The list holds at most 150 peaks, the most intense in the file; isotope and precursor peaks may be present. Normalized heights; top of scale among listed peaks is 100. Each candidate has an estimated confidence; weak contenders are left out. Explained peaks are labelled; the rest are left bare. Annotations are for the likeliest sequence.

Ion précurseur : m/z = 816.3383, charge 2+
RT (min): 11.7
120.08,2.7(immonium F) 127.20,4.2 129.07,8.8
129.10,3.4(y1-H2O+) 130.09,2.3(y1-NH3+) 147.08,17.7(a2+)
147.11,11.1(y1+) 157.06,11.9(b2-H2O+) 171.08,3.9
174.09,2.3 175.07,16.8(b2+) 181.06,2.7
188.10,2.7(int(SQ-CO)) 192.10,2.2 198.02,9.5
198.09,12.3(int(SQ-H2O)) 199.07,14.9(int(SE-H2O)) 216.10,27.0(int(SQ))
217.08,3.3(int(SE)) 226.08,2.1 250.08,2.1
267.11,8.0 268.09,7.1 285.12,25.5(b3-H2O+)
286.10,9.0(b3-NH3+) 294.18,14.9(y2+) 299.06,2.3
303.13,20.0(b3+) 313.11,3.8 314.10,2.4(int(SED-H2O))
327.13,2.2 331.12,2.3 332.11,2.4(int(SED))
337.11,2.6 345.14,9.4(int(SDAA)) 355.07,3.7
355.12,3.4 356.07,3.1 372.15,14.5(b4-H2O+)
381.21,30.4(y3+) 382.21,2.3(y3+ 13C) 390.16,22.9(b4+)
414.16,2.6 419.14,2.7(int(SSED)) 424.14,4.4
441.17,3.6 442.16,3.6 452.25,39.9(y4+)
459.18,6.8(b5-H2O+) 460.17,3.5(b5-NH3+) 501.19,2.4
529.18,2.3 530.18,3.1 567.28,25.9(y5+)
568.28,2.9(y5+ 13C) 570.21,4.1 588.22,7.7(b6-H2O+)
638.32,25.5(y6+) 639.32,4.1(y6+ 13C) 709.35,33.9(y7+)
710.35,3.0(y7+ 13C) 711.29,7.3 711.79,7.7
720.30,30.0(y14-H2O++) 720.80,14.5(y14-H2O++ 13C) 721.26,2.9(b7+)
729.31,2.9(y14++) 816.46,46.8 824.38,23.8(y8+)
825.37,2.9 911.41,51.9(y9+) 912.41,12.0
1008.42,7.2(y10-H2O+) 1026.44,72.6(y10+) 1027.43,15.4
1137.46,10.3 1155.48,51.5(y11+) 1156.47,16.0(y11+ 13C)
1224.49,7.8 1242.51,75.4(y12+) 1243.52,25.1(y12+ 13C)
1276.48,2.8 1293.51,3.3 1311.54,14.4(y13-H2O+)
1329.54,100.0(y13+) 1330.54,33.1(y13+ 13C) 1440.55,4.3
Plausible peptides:
1) SSQSSEDSDAADASFK, probability 99%
Calculated monoisotopic mass: 1630.6595 Da | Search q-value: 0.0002 | Observed mass: 1630.662 Da | Residues the ladder does not order: none

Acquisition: Cleaved with trypsin. Dissociation method: HCD.